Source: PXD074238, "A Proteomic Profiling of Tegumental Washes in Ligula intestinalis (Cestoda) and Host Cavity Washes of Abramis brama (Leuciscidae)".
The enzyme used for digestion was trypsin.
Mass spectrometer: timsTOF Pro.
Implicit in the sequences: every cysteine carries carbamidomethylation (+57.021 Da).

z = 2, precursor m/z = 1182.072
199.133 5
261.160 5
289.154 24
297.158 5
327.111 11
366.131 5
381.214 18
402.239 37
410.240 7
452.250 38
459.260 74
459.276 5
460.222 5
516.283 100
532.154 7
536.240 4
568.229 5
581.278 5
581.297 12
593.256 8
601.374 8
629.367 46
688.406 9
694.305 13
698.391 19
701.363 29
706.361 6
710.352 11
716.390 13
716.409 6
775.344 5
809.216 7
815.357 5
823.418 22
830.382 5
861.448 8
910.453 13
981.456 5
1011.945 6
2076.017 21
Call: [+27.9949]-LFIGGLSYDTTEQSLEEAFSK [0.90]
Calculated monoisotopic mass: 2362.1216 Da
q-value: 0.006
Precursor neutral mass: 2362.129 Da
Residues the ladder does not order: L1-F2, Y8-Q13, L15-E16, F19-K21
Fragment annotation:
mz,ion
261.16,a2
289.15,b2
366.13,int(SYD)
381.21,y3
402.24,b3
452.25,y4
459.26,b4
516.28,b5
581.30,y5
601.37,a6
629.37,b6
688.41,a7
698.39,b7-H2O
716.39,b7
823.42,y7
861.45,b8-H2O
910.45,y8
981.46,y18 2+